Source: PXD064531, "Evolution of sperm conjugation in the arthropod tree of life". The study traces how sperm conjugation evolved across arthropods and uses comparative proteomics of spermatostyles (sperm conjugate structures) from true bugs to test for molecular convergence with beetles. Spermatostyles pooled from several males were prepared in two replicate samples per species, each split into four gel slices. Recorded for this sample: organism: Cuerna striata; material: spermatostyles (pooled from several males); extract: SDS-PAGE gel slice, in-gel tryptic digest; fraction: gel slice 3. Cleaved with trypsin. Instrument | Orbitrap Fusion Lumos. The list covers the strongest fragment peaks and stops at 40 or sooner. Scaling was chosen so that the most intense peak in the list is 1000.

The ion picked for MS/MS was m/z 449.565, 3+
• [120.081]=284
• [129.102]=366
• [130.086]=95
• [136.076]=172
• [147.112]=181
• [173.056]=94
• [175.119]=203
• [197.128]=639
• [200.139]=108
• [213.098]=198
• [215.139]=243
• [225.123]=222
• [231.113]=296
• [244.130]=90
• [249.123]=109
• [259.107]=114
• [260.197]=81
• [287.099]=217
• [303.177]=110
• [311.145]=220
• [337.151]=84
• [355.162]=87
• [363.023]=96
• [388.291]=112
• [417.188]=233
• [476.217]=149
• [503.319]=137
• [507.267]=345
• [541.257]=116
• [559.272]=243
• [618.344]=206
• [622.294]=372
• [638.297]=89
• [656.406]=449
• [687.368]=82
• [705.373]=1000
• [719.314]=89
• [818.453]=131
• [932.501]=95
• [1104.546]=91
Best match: ELGDNISDDKLK 99%
PTMs: none | Chemical formula: C56H95N15O23 | Calculated monoisotopic mass: 1345.6725 Da
Ions assigned: 129.102 = y1-H2O | 130.086 = y1-NH3 | 147.112 = y1 | 215.139 = a2 | 225.123 = b2-H2O | 260.197 = y2 | 287.099 = internal GDN | 388.291 = y3 | 503.319 = y4 | 618.344 = y5 | 687.368 = y6-H2O | 705.373 = y6 | 818.453 = y7 | 932.501 = y8 | 1104.546 = y10